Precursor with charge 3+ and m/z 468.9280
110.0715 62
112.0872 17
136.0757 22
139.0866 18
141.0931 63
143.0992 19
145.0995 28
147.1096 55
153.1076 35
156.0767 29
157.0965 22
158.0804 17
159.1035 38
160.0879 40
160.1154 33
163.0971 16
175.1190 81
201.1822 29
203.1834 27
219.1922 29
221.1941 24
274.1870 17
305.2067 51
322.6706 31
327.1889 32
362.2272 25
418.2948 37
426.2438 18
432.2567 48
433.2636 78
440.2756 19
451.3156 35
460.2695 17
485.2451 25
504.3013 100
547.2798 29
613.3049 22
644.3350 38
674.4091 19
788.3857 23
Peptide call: (+304.21)-GAALGSPDASVR (confidence 0.99)
Modifications: an iTRAQ 8-plex tag on the N-terminus | Formula: C52[13C]7H101N18[15N]O20 | Explained intensity: 37% | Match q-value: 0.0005 | Observed mass: 1403.762 Da
Marked peaks:
m/z 112.0872: imm. R-NH3
m/z 175.1190: y1
m/z 274.1870: y2
m/z 322.6706: y6 2+
m/z 362.2272: b1
m/z 432.2567: y4
m/z 433.2636: b2
m/z 504.3013: b3
m/z 547.2798: y5
m/z 644.3350: y6
m/z 674.4091: b5
m/z 788.3857: y8

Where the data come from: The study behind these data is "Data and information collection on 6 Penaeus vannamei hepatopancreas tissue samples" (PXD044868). organism=Penaeus vannamei. Experimental condition: material: hepatopancreas; treatment: white spot syndrome virus infection; time: 12 h post infection. Protease for the digest: trypsin. For these measurements the instrument was Q Exactive HF.